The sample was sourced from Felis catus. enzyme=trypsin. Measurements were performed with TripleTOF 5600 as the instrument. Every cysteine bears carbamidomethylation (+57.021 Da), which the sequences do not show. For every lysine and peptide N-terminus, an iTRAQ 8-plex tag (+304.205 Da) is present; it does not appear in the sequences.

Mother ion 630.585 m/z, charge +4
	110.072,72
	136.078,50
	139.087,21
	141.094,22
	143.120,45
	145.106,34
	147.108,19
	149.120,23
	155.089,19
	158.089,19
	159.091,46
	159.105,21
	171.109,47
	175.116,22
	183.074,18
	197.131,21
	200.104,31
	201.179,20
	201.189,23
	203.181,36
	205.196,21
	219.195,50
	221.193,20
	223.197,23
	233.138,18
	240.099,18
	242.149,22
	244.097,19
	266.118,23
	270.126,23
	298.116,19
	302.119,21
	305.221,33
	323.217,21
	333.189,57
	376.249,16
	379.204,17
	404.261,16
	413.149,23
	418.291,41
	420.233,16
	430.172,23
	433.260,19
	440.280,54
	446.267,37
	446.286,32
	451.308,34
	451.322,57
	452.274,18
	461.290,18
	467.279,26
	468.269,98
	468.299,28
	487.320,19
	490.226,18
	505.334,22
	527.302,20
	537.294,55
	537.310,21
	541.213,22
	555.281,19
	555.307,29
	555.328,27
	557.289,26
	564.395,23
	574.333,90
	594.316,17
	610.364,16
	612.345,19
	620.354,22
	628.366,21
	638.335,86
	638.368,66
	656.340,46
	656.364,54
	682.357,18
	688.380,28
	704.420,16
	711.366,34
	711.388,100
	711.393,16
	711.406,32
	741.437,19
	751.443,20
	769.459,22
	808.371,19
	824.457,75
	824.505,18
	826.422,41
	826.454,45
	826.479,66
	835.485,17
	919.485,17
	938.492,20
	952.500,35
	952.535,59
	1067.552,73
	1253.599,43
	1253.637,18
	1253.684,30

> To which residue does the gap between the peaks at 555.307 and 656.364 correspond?
Gap 101.057: threonine (T), residue mass 101.048.

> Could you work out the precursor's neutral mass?
That works out to 2518.311 Da: (m/z − 1.00728) × 4.

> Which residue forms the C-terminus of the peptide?
Residue: arginine (R).

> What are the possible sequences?
  YSTIGLAQQWDQLHQLGTR (confidence 0.99)

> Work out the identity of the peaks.
y1: 175.116
y3: 333.189
y4: 446.267
y5: 574.333
y6: 711.388
y8: 952.535
y9: 1067.552
y10: 1253.637
b1: 468.269
b2: 555.307
b3: 656.364
b5: 826.454
y11-H2O^2: 682.357
b2-H2O: 537.294
b3-H2O: 638.335
b4-H2O: 751.443
a1: 440.280
a3: 628.366
GLA internal: 242.149
QWD internal: 430.172
imm(H): 110.072
imm(Y): 136.078
imm(W): 159.091

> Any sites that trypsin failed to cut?
No, none.